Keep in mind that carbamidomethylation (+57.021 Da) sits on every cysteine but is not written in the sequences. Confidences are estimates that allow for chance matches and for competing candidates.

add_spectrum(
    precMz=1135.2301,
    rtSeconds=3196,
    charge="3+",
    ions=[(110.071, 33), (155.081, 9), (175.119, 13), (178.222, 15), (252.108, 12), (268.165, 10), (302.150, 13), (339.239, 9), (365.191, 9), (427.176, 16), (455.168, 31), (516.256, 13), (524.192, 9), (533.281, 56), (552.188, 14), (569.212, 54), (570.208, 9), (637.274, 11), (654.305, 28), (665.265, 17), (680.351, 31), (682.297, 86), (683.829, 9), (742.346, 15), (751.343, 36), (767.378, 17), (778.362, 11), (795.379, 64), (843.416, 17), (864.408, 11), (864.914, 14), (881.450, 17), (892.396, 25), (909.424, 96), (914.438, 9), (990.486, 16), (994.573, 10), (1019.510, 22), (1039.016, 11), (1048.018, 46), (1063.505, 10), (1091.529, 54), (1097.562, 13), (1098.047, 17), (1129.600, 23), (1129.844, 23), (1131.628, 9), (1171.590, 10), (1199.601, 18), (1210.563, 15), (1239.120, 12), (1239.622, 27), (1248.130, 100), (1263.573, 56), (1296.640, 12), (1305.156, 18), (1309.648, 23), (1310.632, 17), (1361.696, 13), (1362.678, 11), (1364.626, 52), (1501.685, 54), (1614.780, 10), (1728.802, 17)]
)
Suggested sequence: MGEHNLLNPGFVGPLVNIHTGDTFYFPNFR 99%
PTMs: none
Chemical formula: C158H227N41O42S
Calculated mass: 3402.6608 Da
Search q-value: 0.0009
Observed mass: 3402.668 Da
Fragment annotation: {"110.071": "immonium H", "155.081": "int. PG", "175.119": "y1", "252.108": "int. HN", "268.165": "int. GPL", "302.150": "int. PGF", "365.191": "int. HNL", "427.176": "a4", "455.168": "b4", "516.256": "y4-17", "533.281": "y4", "552.188": "b5-17", "569.212": "b5", "570.208": "b5 iso1", "654.305": "a6", "665.265": "b6-17", "680.351": "y5", "682.297": "b6", "683.829": "b13^2+", "742.346": "y12-18^2+", "751.343": "y12^2+", "767.378": "a7", "778.362": "b7-17", "795.379": "b7", "843.416": "y6", "864.914": "y14^2+", "892.396": "b8-17", "909.424": "b8", "914.438": "y15^2+", "990.486": "y7", "1019.510": "y17^2+", "1039.016": "y18-18^2+", "1048.018": "y18^2+", "1063.505": "b10", "1091.529": "y8", "1097.562": "y19^2+", "1098.047": "y19^2+ iso1", "1199.601": "y21^2+", "1210.563": "b11", "1239.120": "y22-18^2+", "1239.622": "y22-17^2+", "1248.130": "y22^2+", "1263.573": "y10", "1296.640": "y23-17^2+", "1305.156": "y23^2+", "1309.648": "b12", "1310.632": "b12 iso1", "1361.696": "y24^2+", "1362.678": "b25^2+", "1364.626": "y11", "1501.685": "y12", "1614.780": "y13", "1728.802": "y14"}

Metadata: Experimental condition: run type: standard; material: synthetic tryptic peptide pool. MS instrument: Orbitrap Fusion ETD | fragmentation: HCD. The peptides are synthetic standards.